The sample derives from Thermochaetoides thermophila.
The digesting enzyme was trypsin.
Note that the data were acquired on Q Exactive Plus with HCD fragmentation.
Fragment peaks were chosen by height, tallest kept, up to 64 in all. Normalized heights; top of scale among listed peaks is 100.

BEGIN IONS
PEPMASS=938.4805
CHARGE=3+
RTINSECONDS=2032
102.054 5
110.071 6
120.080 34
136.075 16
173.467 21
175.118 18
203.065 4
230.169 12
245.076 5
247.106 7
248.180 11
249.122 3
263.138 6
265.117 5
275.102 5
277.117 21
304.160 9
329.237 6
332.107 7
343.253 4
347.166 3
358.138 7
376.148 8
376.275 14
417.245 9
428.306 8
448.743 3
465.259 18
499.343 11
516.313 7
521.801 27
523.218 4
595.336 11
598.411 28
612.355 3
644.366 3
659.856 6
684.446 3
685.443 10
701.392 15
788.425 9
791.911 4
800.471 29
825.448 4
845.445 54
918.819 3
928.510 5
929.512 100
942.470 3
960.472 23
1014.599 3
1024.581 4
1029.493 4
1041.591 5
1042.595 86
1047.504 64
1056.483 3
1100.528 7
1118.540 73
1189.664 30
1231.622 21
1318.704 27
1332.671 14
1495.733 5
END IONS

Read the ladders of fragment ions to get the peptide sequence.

Taking the precursor at m/z 938.4805 with its charge of 3+, we get a neutral mass of 2812.420 Da.

The y series goes from the C-terminus, and its starting value is water plus a proton (19.018):
y1 175.118: +156.100 = R
y2 304.160: +129.042 = E
y3 417.245: +113.085 = L/I
y4 516.313: +99.068 = V
y5 644.366: +128.053 = Q
y6 701.392: +57.026 = G
y7 788.425: +87.033 = S
y8 845.445: +57.020 = G
y9 960.472: +115.027 = D
y10 1047.504: +87.032 = S
y11 1118.540: +71.036 = A
y12 1231.622: +113.082 = L/I
y13 1332.671: +101.049 = T
y14 1495.733: +163.062 = Y
Subtracting the last y ion from MH+: 1317.69 = a gap of unknown composition

From the N-terminus, the b series, with one proton (1.007) as its origin:
b1 329.237: +328.230 = V with the terminal +229.16
b2 428.306: +99.069 = V
b3 499.343: +71.037 = A
b4 598.411: +99.068 = V
b5 685.443: +87.032 = S
b6 800.471: +115.028 = D
b7 929.512: +129.041 = E
b8 1042.595: +113.083 = L/I
b9 1189.664: +147.069 = F
b10 1318.704: +129.040 = E

Answer: the peptide is (+229.16)-VVAVSDELFEYTLASDGSGQVIER, with calculated mass 2812.433 Da. These steps cannot tell L from I.

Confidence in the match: 99%
Peak assignments:
b7	929.51
b8	1042.60
y11	1118.54
y10	1047.50
y8	845.45
immonium F	120.08
b9	1189.66
b6	800.47
b4	598.41
b10	1318.70
y9	960.47
y12	1231.62
internal FE	277.12
y1	175.12
immonium Y	136.08
y6	701.39
y13	1332.67
intact tag	230.17
b3	499.34
b5	685.44
y2	304.16
y3	417.25
y7	788.43
b2	428.31
internal SDE	332.11
y4	516.31
y11-H2O	1100.53
internal YT-H2O	247.11
b1	329.24
internal YT	265.12
immonium E	102.05
internal DE	245.08
y14	1495.73
b8-H2O	1024.58
y10-H2O	1029.49
internal SD	203.07
y19-NH3++	1056.48
y5	644.37
y9-H2O	942.47
internal FE-CO	249.12
a8	1014.60